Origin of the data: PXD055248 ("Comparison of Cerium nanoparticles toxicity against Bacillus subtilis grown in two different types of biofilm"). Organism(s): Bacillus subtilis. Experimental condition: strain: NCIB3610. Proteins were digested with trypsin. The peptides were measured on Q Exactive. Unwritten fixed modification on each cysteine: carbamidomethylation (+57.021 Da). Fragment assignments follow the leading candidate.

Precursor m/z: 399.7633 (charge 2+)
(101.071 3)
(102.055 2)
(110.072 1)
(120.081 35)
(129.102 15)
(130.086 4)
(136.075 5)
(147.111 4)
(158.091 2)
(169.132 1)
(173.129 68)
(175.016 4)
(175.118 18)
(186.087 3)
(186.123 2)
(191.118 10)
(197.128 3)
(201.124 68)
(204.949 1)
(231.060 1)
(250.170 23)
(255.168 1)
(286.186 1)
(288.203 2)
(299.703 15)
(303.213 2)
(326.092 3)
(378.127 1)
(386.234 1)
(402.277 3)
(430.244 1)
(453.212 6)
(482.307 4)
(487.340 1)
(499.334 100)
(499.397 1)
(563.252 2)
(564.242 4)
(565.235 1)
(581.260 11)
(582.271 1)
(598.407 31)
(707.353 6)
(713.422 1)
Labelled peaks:
- 158.091: y1-NH3+
- 169.132: internal VP-CO
- 173.129: a2+
- 175.118: y1+
- 197.128: internal VP
- 201.124: b2+
- 250.170: y4++
- 286.186: y2-NH3+
- 299.703: y5++
- 303.213: y2+
- 402.277: y3+
- 482.307: y4-NH3+
- 499.334: y4+
- 598.407: y5+
Sequences that fit:
  SIVPVKR: 99%
Molecular formula: C36H67N11O9; Matched intensity: 72%; Cleavages seen: 5 of 6; Protein match: Succinate dehydrogenase flavoprotein subunit (sdhA, P08065); Residues: 33-39; Taxon: Bacillus subtilis; Precursor neutral mass: 797.512 Da